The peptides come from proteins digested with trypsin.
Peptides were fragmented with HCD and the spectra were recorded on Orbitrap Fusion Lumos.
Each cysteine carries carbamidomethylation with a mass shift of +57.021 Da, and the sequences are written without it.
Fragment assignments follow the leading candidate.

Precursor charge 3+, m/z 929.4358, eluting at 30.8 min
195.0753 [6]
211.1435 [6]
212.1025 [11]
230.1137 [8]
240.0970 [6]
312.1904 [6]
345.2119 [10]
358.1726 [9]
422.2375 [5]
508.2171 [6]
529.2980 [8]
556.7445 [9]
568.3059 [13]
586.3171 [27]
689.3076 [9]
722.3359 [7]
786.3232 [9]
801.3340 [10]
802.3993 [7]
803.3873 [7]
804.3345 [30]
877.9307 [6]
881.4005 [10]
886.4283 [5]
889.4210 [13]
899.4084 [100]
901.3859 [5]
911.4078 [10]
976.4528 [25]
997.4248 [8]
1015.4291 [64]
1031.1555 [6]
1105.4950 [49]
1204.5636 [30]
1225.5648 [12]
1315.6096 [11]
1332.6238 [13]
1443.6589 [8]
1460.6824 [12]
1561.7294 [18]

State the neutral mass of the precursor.
2785.286 Da = 3 × (m/z − 1.00728).

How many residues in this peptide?
It contains 27 residues.

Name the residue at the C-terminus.
Lysine [K].

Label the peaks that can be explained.
211.1435 is PL internal, 212.1025 is b3-H2O, 230.1137 is b3, 312.1904 is PLT internal, 345.2119 is y3, 358.1726 is TQQ internal, 422.2375 is PNPL internal, 508.2171 is b10++, 529.2980 is y5, 556.7445 is b11++, 568.3059 is y6-H2O, 586.3171 is y6, 689.3076 is b7, 722.3359 is y14-NH3++, 786.3232 is b8-H2O, 804.3345 is b8, 877.9307 is y17-NH3++, 886.4283 is y17++, 889.4210 is y9, 901.3859 is b9, 976.4528 is y10, 997.4248 is b10-H2O, 1015.4291 is b10, 1105.4950 is y11, 1204.5636 is y12, 1225.5648 is b12, 1332.6238 is y13, 1443.6589 is y14-NH3, 1460.6824 is y14, 1561.7294 is y15

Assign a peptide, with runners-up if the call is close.
ATGDKSEDPNPLTQQVESSSEGPSPTK
Est. probability: 0.99

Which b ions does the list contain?
b3, b7, b8, b9, b10, b11 and b12.

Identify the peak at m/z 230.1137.
That's b3 at m/z 230.1137, in other words the first 3 residues (ATG), charge 1+.